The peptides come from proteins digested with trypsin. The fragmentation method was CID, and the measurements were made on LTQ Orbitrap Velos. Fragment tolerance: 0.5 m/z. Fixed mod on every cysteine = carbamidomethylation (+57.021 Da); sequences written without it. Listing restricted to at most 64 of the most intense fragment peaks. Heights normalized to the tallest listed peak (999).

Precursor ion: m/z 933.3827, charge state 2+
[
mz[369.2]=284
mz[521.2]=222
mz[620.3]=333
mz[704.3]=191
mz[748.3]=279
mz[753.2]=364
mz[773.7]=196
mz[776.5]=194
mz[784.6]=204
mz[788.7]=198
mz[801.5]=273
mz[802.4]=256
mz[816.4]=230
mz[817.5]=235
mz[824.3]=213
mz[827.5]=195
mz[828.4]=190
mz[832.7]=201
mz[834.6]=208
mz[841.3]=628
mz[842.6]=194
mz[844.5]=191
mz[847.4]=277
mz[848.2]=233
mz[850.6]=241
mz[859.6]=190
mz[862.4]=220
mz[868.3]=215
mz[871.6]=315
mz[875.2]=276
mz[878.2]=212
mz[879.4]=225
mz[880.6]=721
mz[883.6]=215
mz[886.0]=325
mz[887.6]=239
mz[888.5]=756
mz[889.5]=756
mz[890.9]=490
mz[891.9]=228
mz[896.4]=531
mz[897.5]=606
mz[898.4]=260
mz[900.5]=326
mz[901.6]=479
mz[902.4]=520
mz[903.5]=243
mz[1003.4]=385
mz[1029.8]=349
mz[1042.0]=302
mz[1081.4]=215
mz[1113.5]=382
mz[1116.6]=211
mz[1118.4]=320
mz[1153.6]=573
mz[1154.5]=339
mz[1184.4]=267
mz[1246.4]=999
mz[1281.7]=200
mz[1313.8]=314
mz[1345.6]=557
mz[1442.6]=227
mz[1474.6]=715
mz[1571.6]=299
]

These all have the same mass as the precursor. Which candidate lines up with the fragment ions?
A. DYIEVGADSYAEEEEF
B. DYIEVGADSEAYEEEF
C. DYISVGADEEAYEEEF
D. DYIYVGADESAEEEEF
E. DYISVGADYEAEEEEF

Option A. Matched b and y ions stand at 14 for A, 11 for B, 4 for C, 8 for D and 7 for E.

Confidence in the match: 99%
Marked peaks:
* 521.2 = b4
* 620.3 = b5
* 748.3 = b7
* 753.2 = y6
* 1003.4 = y8
* 1113.5 = b10
* 1118.4 = y9
* 1184.4 = b11
* 1246.4 = y11
* 1345.6 = y12
* 1442.6 = b13
* 1474.6 = y13
* 1571.6 = b14